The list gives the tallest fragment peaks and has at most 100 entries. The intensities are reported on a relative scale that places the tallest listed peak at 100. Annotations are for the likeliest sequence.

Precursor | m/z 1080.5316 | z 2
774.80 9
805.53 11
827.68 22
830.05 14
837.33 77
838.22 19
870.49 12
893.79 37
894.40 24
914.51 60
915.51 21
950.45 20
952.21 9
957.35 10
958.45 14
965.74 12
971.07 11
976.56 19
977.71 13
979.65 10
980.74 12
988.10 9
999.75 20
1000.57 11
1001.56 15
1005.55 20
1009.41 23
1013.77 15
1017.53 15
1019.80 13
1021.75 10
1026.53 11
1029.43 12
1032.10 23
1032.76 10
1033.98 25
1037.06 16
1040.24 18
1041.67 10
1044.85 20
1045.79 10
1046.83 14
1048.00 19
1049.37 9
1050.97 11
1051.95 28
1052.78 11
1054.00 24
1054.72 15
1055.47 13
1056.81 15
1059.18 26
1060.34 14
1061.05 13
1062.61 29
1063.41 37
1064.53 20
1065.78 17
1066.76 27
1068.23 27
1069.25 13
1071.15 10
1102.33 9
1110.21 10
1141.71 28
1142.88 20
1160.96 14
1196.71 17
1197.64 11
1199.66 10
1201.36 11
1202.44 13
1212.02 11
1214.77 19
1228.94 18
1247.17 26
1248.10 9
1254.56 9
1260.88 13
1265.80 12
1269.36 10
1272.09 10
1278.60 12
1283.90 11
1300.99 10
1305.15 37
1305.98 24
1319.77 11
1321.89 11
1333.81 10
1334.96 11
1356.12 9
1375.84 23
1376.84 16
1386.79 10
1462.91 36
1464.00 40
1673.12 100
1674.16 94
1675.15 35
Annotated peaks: [(1673.12, "y15"), (1674.16, "y15 isotope"), (837.33, "y15^2+"), (914.51, "y8"), (1464.00, "y13 isotope"), (893.79, "y16^2+"), (1462.91, "y13"), (1141.71, "y10"), (1375.84, "y12"), (827.68, "y7"), (915.51, "y8 isotope"), (1142.88, "y10 isotope"), (1376.84, "y12 isotope"), (1013.77, "y9"), (1019.80, "b10"), (1333.81, "b13")]
Peptide call: DTSALPISAYQVSGEYSMIK [fairly confident]
Mods: none
Molecular formula: C95H150N22O33S
Monoisotopic mass: 2159.0456 Da
Residues the ladder does not order: D1-A4, P6-I7, A9-Y10, G14-K20

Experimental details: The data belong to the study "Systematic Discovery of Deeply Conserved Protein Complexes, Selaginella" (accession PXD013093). The sample is from Selaginella moellendorffii. The enzyme used for digestion was trypsin. Instrument used: Orbitrap Fusion Lumos. Fragment tolerance: 0.5 m/z.